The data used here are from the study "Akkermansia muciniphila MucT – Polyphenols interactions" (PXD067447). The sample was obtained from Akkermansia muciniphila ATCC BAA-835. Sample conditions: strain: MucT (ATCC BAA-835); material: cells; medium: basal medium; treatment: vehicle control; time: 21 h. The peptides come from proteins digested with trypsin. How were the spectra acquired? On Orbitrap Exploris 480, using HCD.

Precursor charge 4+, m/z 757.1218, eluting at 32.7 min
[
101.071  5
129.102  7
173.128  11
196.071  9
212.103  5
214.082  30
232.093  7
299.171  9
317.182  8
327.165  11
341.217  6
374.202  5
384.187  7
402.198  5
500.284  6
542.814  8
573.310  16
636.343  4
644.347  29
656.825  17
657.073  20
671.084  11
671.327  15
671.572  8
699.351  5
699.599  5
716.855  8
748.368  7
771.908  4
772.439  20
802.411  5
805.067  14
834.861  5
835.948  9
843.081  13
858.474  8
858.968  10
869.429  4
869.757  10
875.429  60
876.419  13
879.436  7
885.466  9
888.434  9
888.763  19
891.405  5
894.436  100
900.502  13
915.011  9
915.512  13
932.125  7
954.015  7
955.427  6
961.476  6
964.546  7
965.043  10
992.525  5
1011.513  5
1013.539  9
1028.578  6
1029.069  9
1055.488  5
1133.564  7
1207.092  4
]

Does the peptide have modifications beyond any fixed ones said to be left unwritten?
None.

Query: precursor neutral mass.
3024.458 Da; that is (m/z − 1.00728) times 4.

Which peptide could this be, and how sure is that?
GSSLGPNFDEDHVKEAEEALQKAGINNR
Confidence: 99%

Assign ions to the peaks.
573.31  y5
644.35  y6
772.44  y7
900.50  y8
542.81  y10^2
771.91  y14^2
835.95  y15^2
885.47  y16^2
954.02  y17^2
636.34  y17^3
1011.51  y18^2
1133.56  y20^2
1207.09  y21^2
805.07  y21^3
843.08  y22^3
875.43  y23^3
894.44  y24^3
932.13  y25^3
699.35  y25^4
232.09  b3
402.20  b5
214.08  b3-18
327.17  b4-18
384.19  b5-18
374.20  a5
212.10  PN internal
101.07  Imm-Q
699.60  y25^4+i